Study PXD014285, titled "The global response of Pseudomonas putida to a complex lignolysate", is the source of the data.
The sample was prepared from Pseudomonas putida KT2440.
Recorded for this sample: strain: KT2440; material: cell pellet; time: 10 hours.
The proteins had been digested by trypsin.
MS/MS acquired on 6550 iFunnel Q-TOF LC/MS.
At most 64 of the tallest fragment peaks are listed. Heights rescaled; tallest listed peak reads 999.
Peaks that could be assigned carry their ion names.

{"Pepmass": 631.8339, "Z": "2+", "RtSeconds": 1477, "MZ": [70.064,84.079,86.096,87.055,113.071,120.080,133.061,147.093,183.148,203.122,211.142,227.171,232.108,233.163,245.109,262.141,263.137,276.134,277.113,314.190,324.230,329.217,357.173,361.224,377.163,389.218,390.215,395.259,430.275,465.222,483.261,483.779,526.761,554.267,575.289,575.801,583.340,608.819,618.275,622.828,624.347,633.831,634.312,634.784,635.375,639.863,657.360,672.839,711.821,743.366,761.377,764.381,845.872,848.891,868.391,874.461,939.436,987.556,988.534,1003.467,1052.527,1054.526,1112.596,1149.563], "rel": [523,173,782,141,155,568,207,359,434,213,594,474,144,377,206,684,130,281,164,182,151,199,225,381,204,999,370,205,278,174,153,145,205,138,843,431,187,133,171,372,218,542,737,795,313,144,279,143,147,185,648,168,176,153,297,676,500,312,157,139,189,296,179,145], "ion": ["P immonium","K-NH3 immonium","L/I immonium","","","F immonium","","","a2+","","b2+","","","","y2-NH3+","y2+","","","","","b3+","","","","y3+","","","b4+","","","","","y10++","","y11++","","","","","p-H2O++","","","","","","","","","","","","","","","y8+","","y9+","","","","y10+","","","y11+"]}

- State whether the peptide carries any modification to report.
  No.

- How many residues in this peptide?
  12 residues.

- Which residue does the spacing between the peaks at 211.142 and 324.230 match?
  gap=113.088; residue=leucine or isoleucine (L/I); residue mass=113.084

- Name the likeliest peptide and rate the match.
  LPLASGSLFDDK
Posterior probability: 0.99
Could also be: none in contention

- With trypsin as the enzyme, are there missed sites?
  No missed sites.

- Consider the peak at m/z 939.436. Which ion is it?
  You are looking at y9+ at m/z 939.436, which corresponds to the last 9 residues (ASGSLFDDK), charge 1+.

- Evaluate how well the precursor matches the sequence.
  theoretical_mz=631.8350; error=-1.7 ppm.